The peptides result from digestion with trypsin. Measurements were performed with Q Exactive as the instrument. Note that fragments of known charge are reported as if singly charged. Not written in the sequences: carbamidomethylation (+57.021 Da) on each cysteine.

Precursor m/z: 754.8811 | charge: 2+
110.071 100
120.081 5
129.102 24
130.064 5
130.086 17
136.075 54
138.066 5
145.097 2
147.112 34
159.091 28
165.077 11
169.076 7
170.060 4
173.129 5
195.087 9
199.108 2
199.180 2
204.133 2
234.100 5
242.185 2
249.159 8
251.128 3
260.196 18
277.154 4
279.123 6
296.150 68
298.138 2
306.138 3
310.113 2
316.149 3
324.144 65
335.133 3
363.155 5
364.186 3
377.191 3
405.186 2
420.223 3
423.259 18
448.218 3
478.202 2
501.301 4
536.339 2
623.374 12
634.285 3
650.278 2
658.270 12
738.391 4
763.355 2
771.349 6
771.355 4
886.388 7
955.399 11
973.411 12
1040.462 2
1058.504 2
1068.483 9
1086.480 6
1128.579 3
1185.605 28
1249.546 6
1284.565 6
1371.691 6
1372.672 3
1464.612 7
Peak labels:
imm. H: 110.071
y1-H2O: 129.102
y1-NH3: 130.086
imm. Y: 136.075
y1: 147.112
imm. W: 159.091
y2-H2O: 242.185
YI-CO internal: 249.159
y2: 260.196
YI internal: 277.154
a2: 296.150
IDS-H2O internal: 298.138
b2-H2O: 306.138
IDS internal: 316.149
b2: 324.144
GGGY internal: 335.133
b3-H2O: 363.155
SIY internal: 364.186
y3: 423.259
b9-H2O++: 478.202
y4: 536.339
y5: 623.374
b6: 658.270
y6: 738.391
b7: 771.355
b8: 886.388
b9-H2O: 955.399
b9: 973.411
a10: 1058.504
b10-H2O: 1068.483
b10: 1086.480
y10: 1128.579
y11: 1185.605
b11: 1249.546
y12: 1371.691
Proposed peptide: HWGGGYIDSIYLK - very high, 99%
Modified residues: none; Molecular formula: C72H101N17O19; Calculated monoisotopic mass: 1507.7460 Da; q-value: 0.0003; Measured neutral mass: 1507.748 Da